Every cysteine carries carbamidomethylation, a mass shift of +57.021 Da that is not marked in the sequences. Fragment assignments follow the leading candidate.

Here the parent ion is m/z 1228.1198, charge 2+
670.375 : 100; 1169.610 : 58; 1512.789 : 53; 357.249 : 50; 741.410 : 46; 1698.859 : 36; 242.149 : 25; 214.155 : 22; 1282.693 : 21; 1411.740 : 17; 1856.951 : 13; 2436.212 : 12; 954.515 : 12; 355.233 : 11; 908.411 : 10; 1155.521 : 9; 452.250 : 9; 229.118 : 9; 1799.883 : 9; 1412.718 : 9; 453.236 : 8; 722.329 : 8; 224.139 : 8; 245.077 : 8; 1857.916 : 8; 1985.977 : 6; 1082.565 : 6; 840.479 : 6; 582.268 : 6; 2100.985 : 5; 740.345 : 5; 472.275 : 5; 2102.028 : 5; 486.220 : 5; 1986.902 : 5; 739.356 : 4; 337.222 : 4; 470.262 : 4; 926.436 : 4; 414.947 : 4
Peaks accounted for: 357.249 [y3], 472.275 [y4], 670.375 [y6], 741.410 [y7], 840.479 [y8], 954.515 [y9], 1082.565 [y10], 1169.610 [y11], 1282.693 [y12], 1411.740 [y13], 1512.789 [y14], 1698.859 [y15], 1856.951 [y17], 1985.977 [y18], 2100.985 [y19], 242.149 [b2], 355.233 [b3], 470.262 [b4], 224.139 [b2-H2O], 337.222 [b3-H2O], 452.250 [b4-H2O], 453.236 [b4-NH3], 582.268 [b5-NH3], 739.356 [b7-H2O], 740.345 [b7-NH3], 926.436 [b8-NH3], 1155.521 [b10-H2O], 214.155 [a2], 229.118 [int(ID)], 245.077 [int(DE)]
Plausible peptides:
- QLIDEGTWTEISQNVAPTDPLK (confidence 0.99)
Modifications: none; Bonds covered: 16 of 21; From protein: Acetyl-coenzyme A carboxylase carboxyl transferase subunit beta (accD, B1XKV6); Location: 70-91; Precursor neutral mass: 2454.225 Da

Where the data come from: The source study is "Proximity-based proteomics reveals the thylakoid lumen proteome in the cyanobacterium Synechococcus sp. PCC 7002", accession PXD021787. The study covers Synechococcus sp. and Picosynechococcus sp. PCC 7002. Sample details: strain: PCC 7002; material: cells; medium: A+ medium, 37 °C, continuous light; treatment: biotin-phenol 2.5 mM 30 min then H2O2 10 mM 1 min (APEX2 labelling); extract: streptavidin enrichment of biotinylated proteins, on-bead trypsin digest. Digested with trypsin. The measurements were made on Q Exactive HF-X. These are deconvoluted peaks, so an ion of higher charge, the precursor included, can appear at its 1+ m/z.